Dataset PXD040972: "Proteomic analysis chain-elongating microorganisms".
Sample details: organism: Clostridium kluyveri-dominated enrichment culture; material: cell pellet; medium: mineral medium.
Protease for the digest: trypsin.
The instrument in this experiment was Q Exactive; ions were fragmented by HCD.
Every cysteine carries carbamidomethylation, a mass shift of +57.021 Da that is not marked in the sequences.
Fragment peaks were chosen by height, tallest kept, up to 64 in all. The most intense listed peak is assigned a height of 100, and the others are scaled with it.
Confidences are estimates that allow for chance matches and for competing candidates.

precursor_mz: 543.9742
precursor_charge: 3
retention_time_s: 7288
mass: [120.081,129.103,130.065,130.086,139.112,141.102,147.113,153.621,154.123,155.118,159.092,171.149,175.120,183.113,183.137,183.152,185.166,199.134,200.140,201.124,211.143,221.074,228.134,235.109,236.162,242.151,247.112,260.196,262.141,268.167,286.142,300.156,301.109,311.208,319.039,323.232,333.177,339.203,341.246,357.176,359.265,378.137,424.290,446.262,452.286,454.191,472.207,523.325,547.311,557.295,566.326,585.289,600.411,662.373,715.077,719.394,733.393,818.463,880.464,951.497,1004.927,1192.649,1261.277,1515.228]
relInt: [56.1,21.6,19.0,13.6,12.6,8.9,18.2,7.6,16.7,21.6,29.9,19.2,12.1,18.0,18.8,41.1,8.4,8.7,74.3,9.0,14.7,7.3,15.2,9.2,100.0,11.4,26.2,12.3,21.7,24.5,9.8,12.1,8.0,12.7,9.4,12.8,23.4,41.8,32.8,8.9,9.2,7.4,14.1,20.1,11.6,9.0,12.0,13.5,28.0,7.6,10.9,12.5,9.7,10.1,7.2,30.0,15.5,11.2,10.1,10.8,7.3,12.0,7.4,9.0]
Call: NIPLGAIAFWTLADK
Certainty: 90%
Other possibilities: none
PTMs: none | Calculated monoisotopic mass: 1628.8926 Da | Precursor error: +5.0 ppm | Explained intensity: 43% | Measured neutral mass: 1628.901 Da | Stretches of unproven order: N1-I2, P3-L4, G5-A6
Fragment annotation: 147.113 (y1), 262.141 (y2), 333.177 (y3), 446.262 (y4), 547.311 (y5), 733.393 (y6), 880.464 (y7), 951.497 (y8), 1192.649 (y11), 228.134 (b2), 566.326 (b6), 129.103 (y1-H2O), 130.086 (y1-NH3), 200.140 (a2), 242.151 (internal-LGA), 268.167 (internal-PLG), 300.156 (internal-LAD), 339.203 (internal-PLGA), 452.286 (internal-PLGAI), 523.325 (internal-PLGAIA), 120.081 (imm. F), 159.092 (imm. W)